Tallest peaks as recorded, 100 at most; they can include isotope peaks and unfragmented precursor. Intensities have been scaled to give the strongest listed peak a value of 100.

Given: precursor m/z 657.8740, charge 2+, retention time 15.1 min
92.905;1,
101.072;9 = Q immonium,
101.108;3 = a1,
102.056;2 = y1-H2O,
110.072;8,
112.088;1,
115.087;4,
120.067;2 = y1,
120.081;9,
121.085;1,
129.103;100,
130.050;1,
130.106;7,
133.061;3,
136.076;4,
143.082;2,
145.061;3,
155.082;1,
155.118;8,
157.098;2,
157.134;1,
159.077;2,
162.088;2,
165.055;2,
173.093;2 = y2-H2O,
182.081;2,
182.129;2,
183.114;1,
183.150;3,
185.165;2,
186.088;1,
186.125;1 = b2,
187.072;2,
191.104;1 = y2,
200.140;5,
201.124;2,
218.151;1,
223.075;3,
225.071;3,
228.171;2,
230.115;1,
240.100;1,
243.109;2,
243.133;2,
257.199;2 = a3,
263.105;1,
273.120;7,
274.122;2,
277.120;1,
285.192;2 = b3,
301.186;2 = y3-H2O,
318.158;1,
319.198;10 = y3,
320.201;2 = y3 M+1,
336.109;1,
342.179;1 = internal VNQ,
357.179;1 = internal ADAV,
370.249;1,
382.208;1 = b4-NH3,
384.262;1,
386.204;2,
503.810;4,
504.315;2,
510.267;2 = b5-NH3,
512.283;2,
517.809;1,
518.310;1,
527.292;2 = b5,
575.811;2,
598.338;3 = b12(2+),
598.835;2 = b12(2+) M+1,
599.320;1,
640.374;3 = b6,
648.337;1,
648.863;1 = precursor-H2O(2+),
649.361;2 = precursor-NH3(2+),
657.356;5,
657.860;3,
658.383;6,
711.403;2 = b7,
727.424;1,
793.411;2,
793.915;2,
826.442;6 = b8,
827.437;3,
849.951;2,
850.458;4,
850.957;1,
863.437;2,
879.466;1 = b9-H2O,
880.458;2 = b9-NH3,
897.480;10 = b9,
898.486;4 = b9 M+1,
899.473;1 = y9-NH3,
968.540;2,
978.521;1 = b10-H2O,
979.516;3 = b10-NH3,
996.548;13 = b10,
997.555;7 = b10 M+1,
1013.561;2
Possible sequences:
- KGVNQLADAVKAT (99%)
Modifications: none; Chemical formula: C56H99N17O19; Error: +2.4 ppm; Backbone bonds with an ion: 10 of 12; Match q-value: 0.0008; Source protein: Chaperonin GroEL (groEL, A0A0K2G9S5); Protein's organism: Nitrospira moscoviensis; Order not shown by the fragments: K1-G2, N4-Q5

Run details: Source species: Nitrospira moscoviensis. Recorded for this sample: strain: M-1; genome: NZ_CP011801.1; material: cells; medium: NOB mineral salts medium with nitrite; setting: membrane bioreactor, steady state; extract: membrane protein fraction (DDM solubilised). Peptides were produced with chymotrypsin as the protease. Acquisition instrument: Q Exactive.